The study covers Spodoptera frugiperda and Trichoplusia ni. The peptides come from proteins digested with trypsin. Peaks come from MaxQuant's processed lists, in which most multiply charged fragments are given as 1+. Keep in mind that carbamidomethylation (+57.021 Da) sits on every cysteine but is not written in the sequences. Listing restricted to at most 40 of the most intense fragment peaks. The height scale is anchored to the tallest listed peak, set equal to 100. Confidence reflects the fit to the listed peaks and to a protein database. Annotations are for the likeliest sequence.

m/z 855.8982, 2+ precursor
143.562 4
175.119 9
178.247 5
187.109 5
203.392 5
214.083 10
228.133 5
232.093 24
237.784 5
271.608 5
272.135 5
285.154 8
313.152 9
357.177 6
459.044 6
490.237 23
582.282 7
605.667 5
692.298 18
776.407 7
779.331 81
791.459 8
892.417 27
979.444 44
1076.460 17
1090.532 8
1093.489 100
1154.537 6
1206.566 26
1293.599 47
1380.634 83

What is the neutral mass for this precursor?
1709.782 Da [(m/z − 1.00728) × 2].

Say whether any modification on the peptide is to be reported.
No, none.

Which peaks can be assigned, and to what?
ion	m/z
y1 +R	175.119
y4 +NSN	490.237
y6 +SD	692.298
y7 +S	779.331
y8 +I	892.417
y9 +S	979.444
y10 +N	1093.489
y11 +L	1206.566
y12 +S	1293.599
y13 +S	1380.634
b3 +SGS	232.093
y2-NH3	272.135
y10-NH3	1076.460
b3-H2O	214.083
b4-H2O	313.152
internal SV	187.109
internal LN	228.133

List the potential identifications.
SGSVSSLNSISSDNSNR (99%)

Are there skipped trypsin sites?
Zero missed sites.